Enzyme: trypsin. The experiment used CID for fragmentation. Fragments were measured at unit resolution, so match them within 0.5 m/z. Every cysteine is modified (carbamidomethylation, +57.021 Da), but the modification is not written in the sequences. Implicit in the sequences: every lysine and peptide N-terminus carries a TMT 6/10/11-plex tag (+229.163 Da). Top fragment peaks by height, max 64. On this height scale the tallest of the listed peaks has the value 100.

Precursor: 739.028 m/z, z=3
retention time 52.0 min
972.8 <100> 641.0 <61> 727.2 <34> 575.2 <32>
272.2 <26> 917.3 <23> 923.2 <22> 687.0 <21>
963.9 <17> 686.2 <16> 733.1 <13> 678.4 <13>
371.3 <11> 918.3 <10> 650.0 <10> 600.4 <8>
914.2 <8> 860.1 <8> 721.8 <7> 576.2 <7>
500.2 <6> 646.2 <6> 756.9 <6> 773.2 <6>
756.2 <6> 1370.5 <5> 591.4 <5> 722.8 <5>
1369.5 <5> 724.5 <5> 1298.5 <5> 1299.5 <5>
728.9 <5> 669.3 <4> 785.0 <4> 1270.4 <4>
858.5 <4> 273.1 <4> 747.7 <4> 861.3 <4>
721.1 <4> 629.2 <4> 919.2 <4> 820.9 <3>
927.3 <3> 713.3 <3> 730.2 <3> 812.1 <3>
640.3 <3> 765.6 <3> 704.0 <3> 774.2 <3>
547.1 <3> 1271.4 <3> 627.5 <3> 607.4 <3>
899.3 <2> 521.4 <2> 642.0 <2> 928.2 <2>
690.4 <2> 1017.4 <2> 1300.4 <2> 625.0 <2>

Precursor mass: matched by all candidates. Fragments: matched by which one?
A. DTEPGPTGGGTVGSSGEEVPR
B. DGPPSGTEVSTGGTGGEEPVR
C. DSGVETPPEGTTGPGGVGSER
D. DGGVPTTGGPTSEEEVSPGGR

It's A: DTEPGPTGGGTVGSSGEEVPR. Matched b and y ions per candidate: 13 for A, 5 for B, 4 for C and 3 for D.

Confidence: firm, 99%
Interpreted peaks: 272.2 -> y2, 371.3 -> y3, 500.2 -> y4, 547.1 -> a3, 575.2 -> b3, 576.2 -> b3 isotope, 600.4 -> b11²⁺, 629.2 -> y5, 641.0 -> b12-H2O²⁺, 650.0 -> b12²⁺, 678.4 -> b13²⁺, 686.2 -> y6, 687.0 -> y15-NH3²⁺, 721.8 -> b14²⁺, 733.1 -> prec-H2O³⁺, 773.2 -> y7, 774.2 -> y7 isotope, 820.9 -> y18²⁺, 914.2 -> b18-H2O²⁺ or b18-NH3²⁺, 917.3 -> y9, 918.3 -> y9 isotope, 923.2 -> b18²⁺, 963.9 -> b19-H2O²⁺ or b19-NH3²⁺, 972.8 -> b19²⁺, 1298.5 -> b12, 1299.5 -> b12 isotope